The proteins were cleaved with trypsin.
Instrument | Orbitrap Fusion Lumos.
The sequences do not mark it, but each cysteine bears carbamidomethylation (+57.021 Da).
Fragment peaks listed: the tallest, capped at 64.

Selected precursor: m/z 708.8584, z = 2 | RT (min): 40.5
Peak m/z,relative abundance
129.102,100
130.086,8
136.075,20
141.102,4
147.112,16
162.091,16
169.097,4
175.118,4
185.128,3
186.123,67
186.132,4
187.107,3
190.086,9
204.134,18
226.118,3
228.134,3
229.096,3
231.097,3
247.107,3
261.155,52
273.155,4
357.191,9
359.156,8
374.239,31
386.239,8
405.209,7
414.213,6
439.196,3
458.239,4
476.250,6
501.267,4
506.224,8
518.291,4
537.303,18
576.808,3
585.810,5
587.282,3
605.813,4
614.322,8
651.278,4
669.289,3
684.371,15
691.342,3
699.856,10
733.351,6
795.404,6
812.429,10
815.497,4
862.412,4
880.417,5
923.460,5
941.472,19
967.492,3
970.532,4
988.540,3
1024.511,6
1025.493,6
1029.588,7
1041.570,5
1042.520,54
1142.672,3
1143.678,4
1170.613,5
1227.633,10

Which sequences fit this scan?
(+42.01)-FGKTEQFYLGGK
How sure: 90%

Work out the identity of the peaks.
| m/z | ion |
|---|---|
| 147.11 | y1 |
| 204.13 | y2 |
| 261.16 | y3 |
| 374.24 | y4 |
| 537.30 | y5 |
| 684.37 | y6 |
| 812.43 | y7 |
| 941.47 | y8 |
| 1042.52 | y9 |
| 1170.61 | y10 |
| 585.81 | y10++ |
| 1227.63 | y11 |
| 614.32 | y11++ |
| 190.09 | b1 |
| 247.11 | b2 |
| 476.25 | b4 |
| 733.35 | b6 |
| 880.42 | b7 |
| 129.10 | y1-H2O |
| 130.09 | y1-NH3 |
| 186.12 | y2-H2O |
| 187.11 | y2-NH3 |
| 795.40 | y7-NH3 |
| 923.46 | y8-H2O |
| 1024.51 | y9-H2O |
| 576.81 | y10-H2O++ |
| 605.81 | y11-NH3++ |
| 229.10 | b2-H2O |
| 357.19 | b3-H2O |
| 458.24 | b4-H2O |
| 587.28 | b5-H2O |
| 862.41 | b7-H2O |
| 162.09 | a1 |
| 699.86 | precursor-H2O++ |
| 228.13 | int(LGG) |
| 231.10 | int(TE) |
| 359.16 | int(TEQ) |
| 439.20 | int(QFY) |
| 506.22 | int(TEQF) |
| 136.08 | imm. Y |